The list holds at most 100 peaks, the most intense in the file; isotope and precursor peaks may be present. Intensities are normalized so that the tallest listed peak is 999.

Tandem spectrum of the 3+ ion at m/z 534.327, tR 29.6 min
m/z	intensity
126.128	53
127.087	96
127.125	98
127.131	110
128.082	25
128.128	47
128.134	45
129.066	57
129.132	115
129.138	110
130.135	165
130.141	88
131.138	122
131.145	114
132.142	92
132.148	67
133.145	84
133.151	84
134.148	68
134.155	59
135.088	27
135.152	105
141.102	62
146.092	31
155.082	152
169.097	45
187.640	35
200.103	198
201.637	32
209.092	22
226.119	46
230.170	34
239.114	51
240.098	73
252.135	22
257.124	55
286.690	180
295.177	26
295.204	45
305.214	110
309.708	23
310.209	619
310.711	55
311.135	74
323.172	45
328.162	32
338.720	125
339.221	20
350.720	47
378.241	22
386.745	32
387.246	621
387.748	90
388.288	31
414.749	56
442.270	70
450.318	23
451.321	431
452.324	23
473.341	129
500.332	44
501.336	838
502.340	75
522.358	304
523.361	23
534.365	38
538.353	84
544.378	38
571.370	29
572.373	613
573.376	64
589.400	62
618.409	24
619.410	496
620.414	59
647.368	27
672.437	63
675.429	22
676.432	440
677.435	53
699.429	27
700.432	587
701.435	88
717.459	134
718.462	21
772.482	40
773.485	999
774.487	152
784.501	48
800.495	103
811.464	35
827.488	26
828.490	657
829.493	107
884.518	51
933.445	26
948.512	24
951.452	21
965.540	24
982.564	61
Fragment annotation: 126.13: reporter; 127.09: PG-CO internal; 127.13: reporter; 127.13: reporter; 128.13: reporter; 128.13: reporter; 129.13: reporter; 129.14: reporter; 130.14: reporter; 130.14: reporter; 131.14: reporter; 131.15: reporter; 132.14: reporter; 132.15: reporter; 133.15: reporter; 133.15: reporter; 134.15: reporter; 134.16: reporter; 135.15: reporter; 141.10: PA-CO internal; 155.08: PG internal; 169.10: PA internal; 200.10: AQ internal; 226.12: QP internal; 252.14: PGP internal; 257.12: QQ internal; 305.21: intact tag; 310.21: y3²⁺; 310.71: y3²⁺ M+1; 323.17: PGPA internal; 328.16: AQQ internal; 338.72: y4²⁺; 339.22: y4²⁺ M+1; 387.25: y5²⁺; 387.75: y5²⁺ M+1; 451.32: y1; 452.32: y1 M+1; 473.34: a2; 501.34: b2; 502.34: b2 M+1; 522.36: y2; 523.36: y2 M+1; 544.38: a3; 572.37: b3; 573.38: b3 M+1; 619.41: y3; 620.41: y3 M+1; 672.44: a4; 676.43: y4; 677.44: y4 M+1; 700.43: b4; 701.44: b4 M+1; 773.49: y5; 774.49: y5 M+1; 800.50: a5; 811.46: b5-NH3; 828.49: b5; 829.49: b5 M+1; 884.52: y6-NH3; 965.54: b7-NH3; 982.56: b7
Peptide call: (tmtpro)-PVAQQPGPAK(tmtpro)
How sure: 0.99
Also possible: none
Modified residues: a TMTpro tag on the N-terminus and a TMTpro tag on K10 | Intensity explained: 86% | Bond coverage: 8 of 9 | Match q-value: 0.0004 | Measured neutral mass: 1599.959 Da

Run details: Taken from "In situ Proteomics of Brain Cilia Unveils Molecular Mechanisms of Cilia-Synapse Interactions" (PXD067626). Source species: Mus musculus. Conditions of this sample: extract: streptavidin-enriched biotinylated proteins; fraction: fraction 8. The protein sample was treated with trypsin for digestion. Fragmentation by HCD.